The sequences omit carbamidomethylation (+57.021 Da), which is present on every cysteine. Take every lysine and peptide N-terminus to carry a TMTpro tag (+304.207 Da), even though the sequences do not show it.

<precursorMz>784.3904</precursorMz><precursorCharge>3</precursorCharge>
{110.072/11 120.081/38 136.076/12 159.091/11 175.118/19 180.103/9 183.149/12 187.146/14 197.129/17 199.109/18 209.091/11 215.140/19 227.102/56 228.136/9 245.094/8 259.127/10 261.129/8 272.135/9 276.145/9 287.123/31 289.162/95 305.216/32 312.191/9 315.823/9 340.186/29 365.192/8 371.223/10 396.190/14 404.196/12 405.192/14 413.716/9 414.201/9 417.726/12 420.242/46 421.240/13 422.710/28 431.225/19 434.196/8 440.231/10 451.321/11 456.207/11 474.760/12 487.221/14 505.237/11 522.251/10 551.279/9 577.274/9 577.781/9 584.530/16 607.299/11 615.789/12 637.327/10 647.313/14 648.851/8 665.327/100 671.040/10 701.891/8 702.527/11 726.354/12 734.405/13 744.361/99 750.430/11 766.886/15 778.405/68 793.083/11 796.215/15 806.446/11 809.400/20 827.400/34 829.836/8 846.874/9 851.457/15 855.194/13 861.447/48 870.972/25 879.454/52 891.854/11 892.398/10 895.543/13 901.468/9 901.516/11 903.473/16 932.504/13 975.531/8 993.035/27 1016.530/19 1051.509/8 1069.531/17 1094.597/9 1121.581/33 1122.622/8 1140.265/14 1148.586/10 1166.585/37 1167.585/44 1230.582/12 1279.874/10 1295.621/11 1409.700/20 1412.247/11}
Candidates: {"DMNLTLEPEIM[Oxidation]PAATDNR": 0.99}
Mods: oxidation on M11
Monoisotopic mass: 2350.1469 Da
Matched intensity: 49%
Backbone bonds with an ion: 12 of 17
Protein's organism: Homo sapiens
Precursor neutral mass: 2350.149 Da
Fragment ions:
mz,ion
175.118,y1
272.135,y2-17
289.162,y2
305.216,tag ion
340.186,int LEP
404.196,y3
420.242,b1
456.207,int PAATD
487.221,y4-18
505.237,y4
551.279,b2
615.789,y11^2
637.327,a3
647.313,y6
665.327,b3
726.354,y7-18
744.361,y7
778.405,b4
827.400,y8-64
851.457,a5
861.447,b5-18
879.454,b5
975.531,b6-17
1069.531,y10-64
1121.581,b7
1166.585,y11-64
1167.585,y11-64 M+1
1230.582,y11
1295.621,y12-64

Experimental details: Sample source (organism): Homo sapiens. Sample conditions: run type: fraction series; material: spinal cord tissue; extract: high-pH reversed-phase peptide fraction; fraction: 55. Digest: trypsin. The fragmentation method was HCD, and the measurements were made on Orbitrap Astral.